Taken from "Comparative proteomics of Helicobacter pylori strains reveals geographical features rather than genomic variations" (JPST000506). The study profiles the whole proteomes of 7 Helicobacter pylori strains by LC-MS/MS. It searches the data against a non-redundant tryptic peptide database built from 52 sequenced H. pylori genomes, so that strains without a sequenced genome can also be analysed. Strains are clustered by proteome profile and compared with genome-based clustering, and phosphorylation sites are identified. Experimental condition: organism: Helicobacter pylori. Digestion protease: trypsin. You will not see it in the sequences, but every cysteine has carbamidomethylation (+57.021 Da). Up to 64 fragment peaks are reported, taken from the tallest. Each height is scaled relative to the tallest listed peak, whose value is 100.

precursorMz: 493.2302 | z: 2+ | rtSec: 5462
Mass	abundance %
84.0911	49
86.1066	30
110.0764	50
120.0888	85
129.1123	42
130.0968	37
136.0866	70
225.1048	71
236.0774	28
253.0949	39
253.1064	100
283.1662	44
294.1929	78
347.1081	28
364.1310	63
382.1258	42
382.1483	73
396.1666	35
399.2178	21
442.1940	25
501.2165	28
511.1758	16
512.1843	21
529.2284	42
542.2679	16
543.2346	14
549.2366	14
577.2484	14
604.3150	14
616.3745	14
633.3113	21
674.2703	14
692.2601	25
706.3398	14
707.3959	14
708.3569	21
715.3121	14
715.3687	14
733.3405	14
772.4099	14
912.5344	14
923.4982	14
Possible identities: {"DHEFYFK": "98%"}
Molecular formula: C48H60N10O13 | Calculated monoisotopic mass: 984.4341 Da | Precursor error: +11.9 ppm | Share of listed intensity explained: 28% | Bonds covered: 3 of 6 | Precursor neutral mass: 984.446 Da | Order taken from the database: D1-H2, F4-Y5, F6-K7
What each peak is: {"294.1929": "y2", "225.1048": "a2", "364.1310": "b3-H2O", "382.1258": "b3", "253.0949": "b2", "692.2601": "b5", "511.1758": "b4-H2O", "604.3150": "y4", "674.2703": "b5-H2O", "715.3687": "y5-H2O", "733.3405": "y5"}